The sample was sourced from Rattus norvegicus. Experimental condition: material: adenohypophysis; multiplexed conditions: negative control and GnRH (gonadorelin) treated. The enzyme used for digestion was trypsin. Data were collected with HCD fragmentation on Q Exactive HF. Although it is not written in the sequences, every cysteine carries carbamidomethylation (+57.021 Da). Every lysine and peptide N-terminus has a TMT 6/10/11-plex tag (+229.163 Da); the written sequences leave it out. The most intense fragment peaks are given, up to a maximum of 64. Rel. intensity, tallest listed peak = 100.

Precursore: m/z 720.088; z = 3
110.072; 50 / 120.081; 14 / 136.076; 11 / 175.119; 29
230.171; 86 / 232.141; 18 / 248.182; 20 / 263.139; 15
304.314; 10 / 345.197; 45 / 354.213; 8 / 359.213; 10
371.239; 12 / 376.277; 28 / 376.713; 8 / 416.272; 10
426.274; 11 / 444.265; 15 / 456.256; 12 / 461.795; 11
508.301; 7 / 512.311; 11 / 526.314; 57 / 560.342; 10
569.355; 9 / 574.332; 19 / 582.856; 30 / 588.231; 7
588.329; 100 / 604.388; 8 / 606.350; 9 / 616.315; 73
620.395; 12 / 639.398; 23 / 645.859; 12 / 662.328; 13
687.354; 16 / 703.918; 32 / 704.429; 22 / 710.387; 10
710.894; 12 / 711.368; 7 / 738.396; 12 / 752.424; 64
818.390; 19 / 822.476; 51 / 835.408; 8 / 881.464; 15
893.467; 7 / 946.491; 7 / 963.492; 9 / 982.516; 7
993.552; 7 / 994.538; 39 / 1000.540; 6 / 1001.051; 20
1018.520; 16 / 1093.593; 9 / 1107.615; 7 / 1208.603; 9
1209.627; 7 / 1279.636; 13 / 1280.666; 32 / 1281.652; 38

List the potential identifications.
{"KTYAEILEPFHPVR": "firm, 99%"}

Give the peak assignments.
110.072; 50 imm. H / 120.081; 14 imm. F / 136.076; 11 imm. Y / 175.119; 29 y1
230.171; 86 whole tag / 232.141; 18 unknown / 248.182; 20 unknown / 263.139; 15 unknown
304.314; 10 unknown / 345.197; 45 unknown / 354.213; 8 y3-NH3 / 359.213; 10 unknown
371.239; 12 y3 / 376.277; 28 unknown / 376.713; 8 y6++ / 416.272; 10 unknown
426.274; 11 b3++ / 444.265; 15 unknown / 456.256; 12 unknown / 461.795; 11 b4++
508.301; 7 y4 / 512.311; 11 unknown / 526.314; 57 b5++ / 560.342; 10 unknown
569.355; 9 unknown / 574.332; 19 unknown / 582.856; 30 b6++ / 588.231; 7 unknown
588.329; 100 unknown / 604.388; 8 unknown / 606.350; 9 unknown / 616.315; 73 unknown
620.395; 12 unknown / 639.398; 23 b7++ / 645.859; 12 unknown / 662.328; 13 unknown
687.354; 16 unknown / 703.918; 32 b8++ / 704.429; 22 unknown / 710.387; 10 unknown
710.894; 12 unknown / 711.368; 7 unknown / 738.396; 12 unknown / 752.424; 64 y6
818.390; 19 unknown / 822.476; 51 unknown / 835.408; 8 unknown / 881.464; 15 y7
893.467; 7 unknown / 946.491; 7 unknown / 963.492; 9 unknown / 982.516; 7 unknown
993.552; 7 unknown / 994.538; 39 y8 / 1000.540; 6 unknown / 1001.051; 20 unknown
1018.520; 16 unknown / 1093.593; 9 unknown / 1107.615; 7 y9 / 1208.603; 9 unknown
1209.627; 7 unknown / 1279.636; 13 unknown / 1280.666; 32 unknown / 1281.652; 38 unknown

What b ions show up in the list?
b3, b4, b5, b6, b7 and b8.

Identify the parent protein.
NADH dehydrogenase [ubiquinone] 1 subunit C2 (Ndufc2, A6I691), residues 107 to 120.